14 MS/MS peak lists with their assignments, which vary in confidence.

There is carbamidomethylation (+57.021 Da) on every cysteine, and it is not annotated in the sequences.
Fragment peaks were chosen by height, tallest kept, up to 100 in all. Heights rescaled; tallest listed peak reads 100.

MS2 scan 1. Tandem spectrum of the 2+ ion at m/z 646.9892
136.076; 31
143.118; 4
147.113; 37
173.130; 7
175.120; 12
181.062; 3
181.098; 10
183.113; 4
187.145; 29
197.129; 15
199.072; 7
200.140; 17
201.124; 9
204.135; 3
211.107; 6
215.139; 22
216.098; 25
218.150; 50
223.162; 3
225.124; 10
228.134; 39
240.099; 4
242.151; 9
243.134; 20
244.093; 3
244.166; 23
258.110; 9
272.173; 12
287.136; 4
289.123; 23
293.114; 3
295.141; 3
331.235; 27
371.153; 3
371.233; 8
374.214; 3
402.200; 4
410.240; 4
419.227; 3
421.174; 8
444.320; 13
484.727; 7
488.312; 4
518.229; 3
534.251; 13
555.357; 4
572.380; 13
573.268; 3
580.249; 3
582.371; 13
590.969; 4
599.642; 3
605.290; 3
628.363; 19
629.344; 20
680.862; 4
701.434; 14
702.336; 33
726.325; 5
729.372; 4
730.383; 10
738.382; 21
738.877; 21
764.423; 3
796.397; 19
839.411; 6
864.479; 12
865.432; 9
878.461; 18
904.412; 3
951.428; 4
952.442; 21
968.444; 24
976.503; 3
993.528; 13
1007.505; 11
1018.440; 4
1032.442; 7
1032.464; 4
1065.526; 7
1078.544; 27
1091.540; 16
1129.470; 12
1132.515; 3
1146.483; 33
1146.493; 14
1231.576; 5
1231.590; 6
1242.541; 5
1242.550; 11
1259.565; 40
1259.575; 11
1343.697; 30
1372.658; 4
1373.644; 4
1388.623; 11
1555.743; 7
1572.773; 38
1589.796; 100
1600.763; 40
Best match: none found

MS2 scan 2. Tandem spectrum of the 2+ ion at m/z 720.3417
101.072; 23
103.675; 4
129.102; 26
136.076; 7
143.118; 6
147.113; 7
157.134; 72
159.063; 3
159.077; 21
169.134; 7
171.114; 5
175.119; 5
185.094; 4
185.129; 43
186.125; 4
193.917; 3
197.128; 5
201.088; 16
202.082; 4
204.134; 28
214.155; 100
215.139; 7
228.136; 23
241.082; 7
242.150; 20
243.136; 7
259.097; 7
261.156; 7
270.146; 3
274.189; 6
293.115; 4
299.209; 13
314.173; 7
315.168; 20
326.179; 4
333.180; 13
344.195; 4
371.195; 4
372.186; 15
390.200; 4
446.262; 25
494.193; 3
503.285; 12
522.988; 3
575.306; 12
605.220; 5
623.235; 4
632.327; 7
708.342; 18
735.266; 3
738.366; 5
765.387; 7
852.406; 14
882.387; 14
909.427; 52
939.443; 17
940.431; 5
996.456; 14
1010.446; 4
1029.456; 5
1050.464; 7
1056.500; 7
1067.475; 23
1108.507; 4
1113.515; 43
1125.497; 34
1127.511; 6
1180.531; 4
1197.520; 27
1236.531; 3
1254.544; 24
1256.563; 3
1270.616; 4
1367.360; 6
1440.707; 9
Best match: VQSPYMTWGGEGK (confidence 40%)
Peak assignments:
immonium Q 101.072
y(1)-H2O 129.102
immonium Y 136.076
y(1) 147.113
y(2)-H2O 186.125
y(2) 204.134
b(2) 228.136
b(3) 315.168
y(3) 333.180
y(4)-H2O 372.186
y(4) 390.200
y(9)-H2O 1010.446
b(9) 1050.464
y(10) 1125.497
b(11) 1236.531

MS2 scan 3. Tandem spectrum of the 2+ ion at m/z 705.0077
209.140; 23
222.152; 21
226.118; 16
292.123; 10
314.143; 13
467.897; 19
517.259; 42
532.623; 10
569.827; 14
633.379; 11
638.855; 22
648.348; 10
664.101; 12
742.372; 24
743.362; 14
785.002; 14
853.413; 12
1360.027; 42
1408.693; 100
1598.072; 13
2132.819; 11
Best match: no peptide assigned

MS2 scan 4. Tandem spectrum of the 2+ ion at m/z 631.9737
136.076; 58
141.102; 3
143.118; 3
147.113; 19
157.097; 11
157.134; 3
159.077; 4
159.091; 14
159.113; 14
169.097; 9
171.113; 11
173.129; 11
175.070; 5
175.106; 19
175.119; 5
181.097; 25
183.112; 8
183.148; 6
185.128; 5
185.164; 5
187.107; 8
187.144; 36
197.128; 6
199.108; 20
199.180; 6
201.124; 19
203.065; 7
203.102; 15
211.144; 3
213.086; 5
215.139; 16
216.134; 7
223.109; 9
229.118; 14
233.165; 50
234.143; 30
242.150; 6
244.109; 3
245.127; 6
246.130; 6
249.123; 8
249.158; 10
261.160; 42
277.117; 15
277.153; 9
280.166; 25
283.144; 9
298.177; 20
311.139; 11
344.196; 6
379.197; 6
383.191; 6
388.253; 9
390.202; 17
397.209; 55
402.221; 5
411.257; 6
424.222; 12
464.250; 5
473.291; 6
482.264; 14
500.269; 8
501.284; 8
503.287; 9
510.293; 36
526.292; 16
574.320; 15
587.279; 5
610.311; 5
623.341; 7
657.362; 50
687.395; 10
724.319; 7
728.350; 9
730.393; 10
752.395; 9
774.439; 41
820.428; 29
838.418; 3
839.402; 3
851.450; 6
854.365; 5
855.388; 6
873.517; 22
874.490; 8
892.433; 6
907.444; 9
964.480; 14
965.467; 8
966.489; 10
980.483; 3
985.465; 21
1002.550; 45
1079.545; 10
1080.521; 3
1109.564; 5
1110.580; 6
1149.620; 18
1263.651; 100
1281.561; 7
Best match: no peptide assigned

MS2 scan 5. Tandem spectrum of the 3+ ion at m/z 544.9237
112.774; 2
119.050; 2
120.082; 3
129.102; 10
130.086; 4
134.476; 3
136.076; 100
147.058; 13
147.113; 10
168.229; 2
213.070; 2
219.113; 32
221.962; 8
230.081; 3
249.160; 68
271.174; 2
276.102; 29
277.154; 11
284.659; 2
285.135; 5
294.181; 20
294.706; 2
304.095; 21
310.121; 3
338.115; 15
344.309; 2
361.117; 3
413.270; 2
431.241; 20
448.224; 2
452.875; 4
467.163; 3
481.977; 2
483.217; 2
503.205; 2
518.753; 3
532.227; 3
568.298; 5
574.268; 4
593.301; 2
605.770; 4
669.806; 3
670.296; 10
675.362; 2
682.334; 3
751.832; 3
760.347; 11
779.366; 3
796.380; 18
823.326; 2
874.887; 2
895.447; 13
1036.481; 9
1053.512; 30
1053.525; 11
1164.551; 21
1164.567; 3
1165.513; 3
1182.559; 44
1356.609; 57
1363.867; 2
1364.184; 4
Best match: not identified

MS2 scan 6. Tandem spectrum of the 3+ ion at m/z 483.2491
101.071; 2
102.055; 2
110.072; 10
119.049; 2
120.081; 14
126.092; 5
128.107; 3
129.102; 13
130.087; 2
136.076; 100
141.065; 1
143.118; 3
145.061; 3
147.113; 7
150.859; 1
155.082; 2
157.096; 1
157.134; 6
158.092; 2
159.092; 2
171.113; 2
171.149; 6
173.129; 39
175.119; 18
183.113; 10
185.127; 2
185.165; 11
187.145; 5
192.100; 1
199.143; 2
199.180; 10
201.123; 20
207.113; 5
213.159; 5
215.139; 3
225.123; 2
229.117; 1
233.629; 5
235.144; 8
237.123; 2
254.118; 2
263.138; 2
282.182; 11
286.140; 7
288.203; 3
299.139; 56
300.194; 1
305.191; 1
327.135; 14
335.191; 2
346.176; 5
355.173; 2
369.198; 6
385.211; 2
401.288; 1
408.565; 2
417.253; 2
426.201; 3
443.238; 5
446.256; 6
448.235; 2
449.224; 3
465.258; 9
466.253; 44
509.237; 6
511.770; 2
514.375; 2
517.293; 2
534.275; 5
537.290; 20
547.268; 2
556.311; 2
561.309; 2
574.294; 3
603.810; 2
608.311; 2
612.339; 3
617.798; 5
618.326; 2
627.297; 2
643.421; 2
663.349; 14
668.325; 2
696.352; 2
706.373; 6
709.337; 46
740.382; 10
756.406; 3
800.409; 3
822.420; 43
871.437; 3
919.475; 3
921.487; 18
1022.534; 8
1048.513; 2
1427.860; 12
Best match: none found

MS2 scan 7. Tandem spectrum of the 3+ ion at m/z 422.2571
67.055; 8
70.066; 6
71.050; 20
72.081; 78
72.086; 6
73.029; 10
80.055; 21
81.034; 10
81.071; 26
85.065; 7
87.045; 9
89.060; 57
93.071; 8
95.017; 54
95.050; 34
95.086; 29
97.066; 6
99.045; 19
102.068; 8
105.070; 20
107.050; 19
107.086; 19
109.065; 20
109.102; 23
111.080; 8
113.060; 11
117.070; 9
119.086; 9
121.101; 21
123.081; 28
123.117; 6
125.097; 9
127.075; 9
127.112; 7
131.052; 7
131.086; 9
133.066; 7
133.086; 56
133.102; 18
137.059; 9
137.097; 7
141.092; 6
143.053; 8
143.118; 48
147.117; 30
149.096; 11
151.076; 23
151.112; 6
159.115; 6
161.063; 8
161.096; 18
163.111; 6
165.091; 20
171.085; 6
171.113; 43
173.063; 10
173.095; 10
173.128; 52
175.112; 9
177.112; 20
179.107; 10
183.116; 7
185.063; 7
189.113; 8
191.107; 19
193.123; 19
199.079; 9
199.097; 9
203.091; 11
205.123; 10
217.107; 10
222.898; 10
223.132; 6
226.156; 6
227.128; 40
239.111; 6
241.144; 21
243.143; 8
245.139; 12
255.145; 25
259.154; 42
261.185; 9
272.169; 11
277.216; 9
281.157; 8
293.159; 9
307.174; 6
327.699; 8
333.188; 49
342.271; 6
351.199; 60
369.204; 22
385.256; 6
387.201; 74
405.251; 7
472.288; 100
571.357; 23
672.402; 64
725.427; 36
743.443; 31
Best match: no confident match

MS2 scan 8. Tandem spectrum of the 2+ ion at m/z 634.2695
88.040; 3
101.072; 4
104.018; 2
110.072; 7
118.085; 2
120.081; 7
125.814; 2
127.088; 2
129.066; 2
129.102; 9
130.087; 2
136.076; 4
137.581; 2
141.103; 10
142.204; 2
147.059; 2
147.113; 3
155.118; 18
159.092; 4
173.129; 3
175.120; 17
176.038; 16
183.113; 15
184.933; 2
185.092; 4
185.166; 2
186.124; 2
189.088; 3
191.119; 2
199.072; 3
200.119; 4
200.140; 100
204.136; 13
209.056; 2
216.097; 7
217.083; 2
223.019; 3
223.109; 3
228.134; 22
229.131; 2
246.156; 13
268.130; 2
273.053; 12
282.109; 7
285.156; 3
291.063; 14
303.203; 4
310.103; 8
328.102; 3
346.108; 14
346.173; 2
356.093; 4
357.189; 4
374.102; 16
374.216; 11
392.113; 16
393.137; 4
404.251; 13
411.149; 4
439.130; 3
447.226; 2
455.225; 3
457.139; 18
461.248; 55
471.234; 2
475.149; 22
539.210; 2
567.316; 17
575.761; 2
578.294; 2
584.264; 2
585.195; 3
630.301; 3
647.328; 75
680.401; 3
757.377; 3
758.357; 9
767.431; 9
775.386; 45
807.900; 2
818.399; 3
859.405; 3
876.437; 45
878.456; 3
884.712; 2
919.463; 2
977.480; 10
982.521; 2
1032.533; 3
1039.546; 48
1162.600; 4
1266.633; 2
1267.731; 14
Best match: no peptide assigned

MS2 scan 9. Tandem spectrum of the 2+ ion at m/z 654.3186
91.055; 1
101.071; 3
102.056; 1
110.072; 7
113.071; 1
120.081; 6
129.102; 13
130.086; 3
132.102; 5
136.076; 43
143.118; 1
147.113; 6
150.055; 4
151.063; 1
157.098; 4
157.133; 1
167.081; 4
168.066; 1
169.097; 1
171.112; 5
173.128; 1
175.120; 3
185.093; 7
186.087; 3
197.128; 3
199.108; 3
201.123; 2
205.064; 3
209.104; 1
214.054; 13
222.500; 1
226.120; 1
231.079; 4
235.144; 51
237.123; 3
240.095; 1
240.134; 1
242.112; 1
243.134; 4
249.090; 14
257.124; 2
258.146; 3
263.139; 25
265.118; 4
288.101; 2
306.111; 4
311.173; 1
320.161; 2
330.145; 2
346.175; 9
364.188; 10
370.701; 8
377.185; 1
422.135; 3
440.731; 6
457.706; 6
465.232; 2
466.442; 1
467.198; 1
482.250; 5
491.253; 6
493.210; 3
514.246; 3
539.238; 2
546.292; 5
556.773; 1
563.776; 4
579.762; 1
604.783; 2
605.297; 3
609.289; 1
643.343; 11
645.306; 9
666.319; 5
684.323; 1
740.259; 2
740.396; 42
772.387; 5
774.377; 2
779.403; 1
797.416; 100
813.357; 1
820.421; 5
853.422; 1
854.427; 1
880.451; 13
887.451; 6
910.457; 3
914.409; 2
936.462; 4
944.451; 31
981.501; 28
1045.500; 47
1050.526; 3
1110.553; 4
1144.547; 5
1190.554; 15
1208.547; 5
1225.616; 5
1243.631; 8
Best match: unidentified

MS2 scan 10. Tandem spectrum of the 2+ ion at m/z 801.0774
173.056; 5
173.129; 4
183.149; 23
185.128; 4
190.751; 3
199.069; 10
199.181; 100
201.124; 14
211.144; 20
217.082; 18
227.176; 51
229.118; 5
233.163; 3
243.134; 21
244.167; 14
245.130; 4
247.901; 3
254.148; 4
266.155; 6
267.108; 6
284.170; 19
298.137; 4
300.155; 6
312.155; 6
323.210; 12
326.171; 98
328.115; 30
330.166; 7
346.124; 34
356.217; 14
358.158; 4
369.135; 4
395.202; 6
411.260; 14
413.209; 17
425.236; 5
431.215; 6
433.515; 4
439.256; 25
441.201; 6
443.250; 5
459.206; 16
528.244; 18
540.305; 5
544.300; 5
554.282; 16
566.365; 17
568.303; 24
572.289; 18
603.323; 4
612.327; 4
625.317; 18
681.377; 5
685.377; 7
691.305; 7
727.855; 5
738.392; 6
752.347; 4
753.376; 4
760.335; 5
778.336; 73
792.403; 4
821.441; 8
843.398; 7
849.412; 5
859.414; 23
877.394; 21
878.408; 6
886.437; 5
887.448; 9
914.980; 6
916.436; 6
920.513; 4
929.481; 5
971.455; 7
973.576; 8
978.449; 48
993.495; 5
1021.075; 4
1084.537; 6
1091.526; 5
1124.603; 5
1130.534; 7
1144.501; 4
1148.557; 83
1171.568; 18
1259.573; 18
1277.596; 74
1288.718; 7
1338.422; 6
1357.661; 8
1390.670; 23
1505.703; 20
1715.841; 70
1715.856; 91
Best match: no peptide assigned

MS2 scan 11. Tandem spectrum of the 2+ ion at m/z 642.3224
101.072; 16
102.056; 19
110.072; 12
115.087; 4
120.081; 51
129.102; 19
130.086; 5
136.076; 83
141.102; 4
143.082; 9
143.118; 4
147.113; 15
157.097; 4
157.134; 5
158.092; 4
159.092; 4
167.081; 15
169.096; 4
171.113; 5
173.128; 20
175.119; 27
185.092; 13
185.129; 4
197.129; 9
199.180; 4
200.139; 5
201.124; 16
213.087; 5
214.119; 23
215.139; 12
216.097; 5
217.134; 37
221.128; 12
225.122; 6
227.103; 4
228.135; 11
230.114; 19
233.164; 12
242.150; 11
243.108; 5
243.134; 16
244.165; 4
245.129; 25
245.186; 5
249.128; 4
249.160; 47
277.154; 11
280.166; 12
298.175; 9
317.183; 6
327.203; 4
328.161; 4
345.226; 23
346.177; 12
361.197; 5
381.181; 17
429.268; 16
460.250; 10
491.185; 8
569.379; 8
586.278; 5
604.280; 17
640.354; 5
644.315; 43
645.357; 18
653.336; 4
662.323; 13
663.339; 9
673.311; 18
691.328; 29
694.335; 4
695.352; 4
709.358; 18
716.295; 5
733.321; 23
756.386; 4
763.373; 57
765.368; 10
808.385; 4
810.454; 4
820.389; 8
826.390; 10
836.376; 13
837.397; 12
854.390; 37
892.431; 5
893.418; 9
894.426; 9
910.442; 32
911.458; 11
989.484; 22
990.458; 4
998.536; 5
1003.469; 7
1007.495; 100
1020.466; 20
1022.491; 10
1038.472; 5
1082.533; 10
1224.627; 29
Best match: none found

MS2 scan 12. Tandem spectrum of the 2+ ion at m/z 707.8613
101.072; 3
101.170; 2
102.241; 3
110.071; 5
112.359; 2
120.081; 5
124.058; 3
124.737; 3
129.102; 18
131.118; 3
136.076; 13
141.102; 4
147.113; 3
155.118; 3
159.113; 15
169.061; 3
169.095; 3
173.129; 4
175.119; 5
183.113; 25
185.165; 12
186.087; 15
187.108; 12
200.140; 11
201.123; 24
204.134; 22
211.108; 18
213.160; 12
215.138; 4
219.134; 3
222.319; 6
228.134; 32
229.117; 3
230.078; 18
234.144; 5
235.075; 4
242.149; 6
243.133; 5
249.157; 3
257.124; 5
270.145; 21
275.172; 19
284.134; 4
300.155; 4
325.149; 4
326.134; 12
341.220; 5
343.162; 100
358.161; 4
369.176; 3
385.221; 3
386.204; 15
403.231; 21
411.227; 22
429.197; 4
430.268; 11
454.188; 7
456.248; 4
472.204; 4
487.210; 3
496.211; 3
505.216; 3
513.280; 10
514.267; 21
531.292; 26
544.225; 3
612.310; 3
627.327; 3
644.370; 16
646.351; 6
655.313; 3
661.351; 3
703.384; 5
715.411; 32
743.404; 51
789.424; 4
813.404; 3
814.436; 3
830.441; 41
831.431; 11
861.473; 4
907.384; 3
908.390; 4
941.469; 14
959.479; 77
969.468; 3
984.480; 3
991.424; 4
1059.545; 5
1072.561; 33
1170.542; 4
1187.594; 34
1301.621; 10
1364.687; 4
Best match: no confident match

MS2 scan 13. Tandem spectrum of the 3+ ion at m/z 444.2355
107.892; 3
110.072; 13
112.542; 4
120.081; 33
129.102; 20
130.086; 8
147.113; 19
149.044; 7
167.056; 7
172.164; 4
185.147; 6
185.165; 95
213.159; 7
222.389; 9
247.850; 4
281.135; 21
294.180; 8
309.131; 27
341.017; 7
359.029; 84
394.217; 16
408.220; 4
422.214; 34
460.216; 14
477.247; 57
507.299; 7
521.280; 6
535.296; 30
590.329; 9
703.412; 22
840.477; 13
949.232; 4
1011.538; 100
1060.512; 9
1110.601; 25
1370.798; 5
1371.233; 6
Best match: unidentified

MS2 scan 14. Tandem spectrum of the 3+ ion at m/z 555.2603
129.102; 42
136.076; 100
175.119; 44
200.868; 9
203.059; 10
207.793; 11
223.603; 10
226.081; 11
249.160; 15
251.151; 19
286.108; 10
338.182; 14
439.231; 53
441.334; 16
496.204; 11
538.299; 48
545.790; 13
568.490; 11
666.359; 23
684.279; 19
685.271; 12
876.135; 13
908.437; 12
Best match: unidentified

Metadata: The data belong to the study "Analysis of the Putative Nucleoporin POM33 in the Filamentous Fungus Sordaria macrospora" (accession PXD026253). Taxon: Sordaria macrospora. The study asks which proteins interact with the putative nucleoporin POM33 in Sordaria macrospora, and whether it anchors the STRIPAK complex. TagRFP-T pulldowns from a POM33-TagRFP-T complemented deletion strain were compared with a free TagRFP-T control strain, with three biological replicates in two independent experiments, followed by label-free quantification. Proteolysis was carried out with trypsin. The spectra were recorded on Q Exactive HF. Fragment peaks have been charge-reduced to 1+ wherever their charge could be determined.